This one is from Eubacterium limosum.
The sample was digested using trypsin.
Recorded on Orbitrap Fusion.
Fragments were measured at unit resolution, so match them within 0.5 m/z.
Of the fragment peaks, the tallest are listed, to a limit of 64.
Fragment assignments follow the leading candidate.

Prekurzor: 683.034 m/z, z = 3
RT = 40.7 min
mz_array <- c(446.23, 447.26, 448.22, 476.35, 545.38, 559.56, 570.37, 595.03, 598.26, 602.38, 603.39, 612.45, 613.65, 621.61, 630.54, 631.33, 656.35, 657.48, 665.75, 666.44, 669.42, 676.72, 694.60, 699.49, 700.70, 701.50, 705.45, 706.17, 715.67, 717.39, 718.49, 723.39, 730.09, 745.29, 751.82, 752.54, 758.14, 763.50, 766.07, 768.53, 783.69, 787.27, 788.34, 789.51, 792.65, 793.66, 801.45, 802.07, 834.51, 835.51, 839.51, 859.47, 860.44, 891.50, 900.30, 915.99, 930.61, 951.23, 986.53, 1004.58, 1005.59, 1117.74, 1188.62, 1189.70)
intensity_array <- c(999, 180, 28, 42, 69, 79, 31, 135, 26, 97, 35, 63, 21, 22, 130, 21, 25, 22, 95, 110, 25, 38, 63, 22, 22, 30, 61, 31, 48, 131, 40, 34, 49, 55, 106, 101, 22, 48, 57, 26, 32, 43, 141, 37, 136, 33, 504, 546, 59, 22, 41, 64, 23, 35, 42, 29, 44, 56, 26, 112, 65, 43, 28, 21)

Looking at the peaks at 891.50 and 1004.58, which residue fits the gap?
The spacing of 113.08 matches leucine or isoleucine (L/I), whose residue mass is 113.08.

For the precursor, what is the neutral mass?
The neutral mass is 2046.080 Da, from (m/z − 1.00728) × 3.

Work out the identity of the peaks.
446.23 (y4); 545.38 (y5); 602.38 (y6); 717.39 (y7); 788.34 (y8); 859.47 (y9); 930.61 (y10); 476.35 (b4); 763.50 (b7); 834.51 (b8); 891.50 (b9); 1004.58 (b10); 1117.74 (b11); 1188.62 (b12); 595.03 (b12++); 630.54 (b13++); 665.75 (b14++); 723.39 (b15++); 751.82 (b16++); 801.45 (b17++); 986.53 (b10-H2O); 792.65 (b17-H2O++); 447.26 (y4 M+1); 603.39 (y6 M+1); 718.49 (y7 M+1); 789.51 (y8 M+1); 835.51 (b8 M+1); 860.44 (y9 M+1); 1005.59 (b10 M+1); 1189.70 (b12 M+1)

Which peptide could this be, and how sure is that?
TFNISTVAGIIAAADGVPMAK
P(correct): 0.99

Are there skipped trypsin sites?
It has none.

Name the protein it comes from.
Anthranilate phosphoribosyltransferase (trpD, A0AAC9W475), residues 97 to 117 (shared; other genes: 1).

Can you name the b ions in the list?
b4, b7, b8, b9, b10, b11, b12, b13, b14, b15, b16 and b17.

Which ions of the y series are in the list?
y4, y5, y6, y7, y8, y9 and y10.